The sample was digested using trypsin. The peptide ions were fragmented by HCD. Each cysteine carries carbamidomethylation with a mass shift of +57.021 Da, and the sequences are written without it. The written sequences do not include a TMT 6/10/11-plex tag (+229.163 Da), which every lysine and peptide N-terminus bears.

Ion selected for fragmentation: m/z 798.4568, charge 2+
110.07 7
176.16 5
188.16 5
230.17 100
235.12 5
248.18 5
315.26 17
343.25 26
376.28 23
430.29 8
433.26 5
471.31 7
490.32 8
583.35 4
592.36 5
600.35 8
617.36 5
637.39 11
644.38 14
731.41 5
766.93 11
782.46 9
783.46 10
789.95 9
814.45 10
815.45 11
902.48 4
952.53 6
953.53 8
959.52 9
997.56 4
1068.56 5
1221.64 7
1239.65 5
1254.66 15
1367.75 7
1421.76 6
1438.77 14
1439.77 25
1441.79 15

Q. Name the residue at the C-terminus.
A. Lysine, written K.

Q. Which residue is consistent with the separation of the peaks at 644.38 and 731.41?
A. The two peaks differ by 87.03; this matches serine (S), residue mass 87.03.

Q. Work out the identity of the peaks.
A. 230.17 = intact tag | 315.26 = a1 | 343.25 = b1 | 376.28 = y1 | 430.29 = b2 | 433.26 = y5++ | 490.32 = y2 | 637.39 = y3 | 644.38 = b4 | 731.41 = b5 | 952.53 = y6 | 959.52 = b7

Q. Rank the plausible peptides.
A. ISVDSLDFNK [very high, 99%]

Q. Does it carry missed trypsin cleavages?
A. Missed cleavages: none.

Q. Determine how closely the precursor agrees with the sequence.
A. m/z (calc) = 798.4559; error = +1.1 ppm.

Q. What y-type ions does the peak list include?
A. y1, y2, y3, y5 and y6.

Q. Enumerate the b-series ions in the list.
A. b1, b2, b4, b5 and b7.